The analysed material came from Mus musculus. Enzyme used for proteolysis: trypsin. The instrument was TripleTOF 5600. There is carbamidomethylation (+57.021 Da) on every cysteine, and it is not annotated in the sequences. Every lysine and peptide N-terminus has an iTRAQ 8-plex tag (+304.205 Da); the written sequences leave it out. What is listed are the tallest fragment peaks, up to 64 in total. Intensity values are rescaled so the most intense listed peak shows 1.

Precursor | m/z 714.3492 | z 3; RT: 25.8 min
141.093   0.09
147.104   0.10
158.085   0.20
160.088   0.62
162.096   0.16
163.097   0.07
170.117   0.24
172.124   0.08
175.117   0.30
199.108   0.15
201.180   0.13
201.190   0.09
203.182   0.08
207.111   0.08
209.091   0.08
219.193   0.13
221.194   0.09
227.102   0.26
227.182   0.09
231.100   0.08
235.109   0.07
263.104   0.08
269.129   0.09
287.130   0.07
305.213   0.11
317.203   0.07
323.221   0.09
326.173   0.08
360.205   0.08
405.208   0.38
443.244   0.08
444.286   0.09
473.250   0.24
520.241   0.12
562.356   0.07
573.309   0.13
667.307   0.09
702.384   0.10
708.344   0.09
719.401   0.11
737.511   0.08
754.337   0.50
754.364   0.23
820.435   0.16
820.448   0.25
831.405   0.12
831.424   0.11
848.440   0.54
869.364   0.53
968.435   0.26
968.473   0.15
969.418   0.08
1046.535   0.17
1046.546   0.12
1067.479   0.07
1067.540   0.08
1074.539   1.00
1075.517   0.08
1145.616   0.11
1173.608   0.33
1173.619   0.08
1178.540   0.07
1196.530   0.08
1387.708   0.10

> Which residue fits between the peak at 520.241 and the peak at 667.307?
The step is 147.066; phenylalanine (F) has residue mass 147.068 and matches it.

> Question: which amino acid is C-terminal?
It is arginine (R).

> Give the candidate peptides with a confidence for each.
1. REEEPEVVDSFDTER, probability 90%

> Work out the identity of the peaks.
- y1, 175.117
- EP-CO internal, 199.108
- SF-CO internal, 207.111
- EP-H2O internal, 209.091
- EP internal, 227.102
- SF internal, 235.109
- FD internal, 263.104
- y2-NH3, 287.130
- intact tag, 305.213
- PEV internal, 326.173
- b3 2+, 360.205
- y3, 405.208
- b5 2+, 473.250
- y4, 520.241
- a2, 562.356
- y5, 667.307
- b3-NH3, 702.384
- prec-H2O 3+, 708.344
- b3, 719.401
- y6, 754.337
- a4, 820.448
- b4-NH3, 831.424
- b4, 848.440
- y7, 869.364
- y8, 968.435
- a6, 1046.546
- b6, 1074.539
- a7, 1145.616
- b7, 1173.608
- y10-H2O, 1178.540
- y10, 1196.530
- b9, 1387.708

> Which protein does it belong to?
Large ribosomal subunit protein mL55 (Mrpl55, Q9CZ83), residues 103 to 117.

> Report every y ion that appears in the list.
y1, y3, y4, y5, y6, y7, y8 and y10.

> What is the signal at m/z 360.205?
That's b3 2+ at m/z 360.205, in other words the first 3 residues (REE), charge 2+.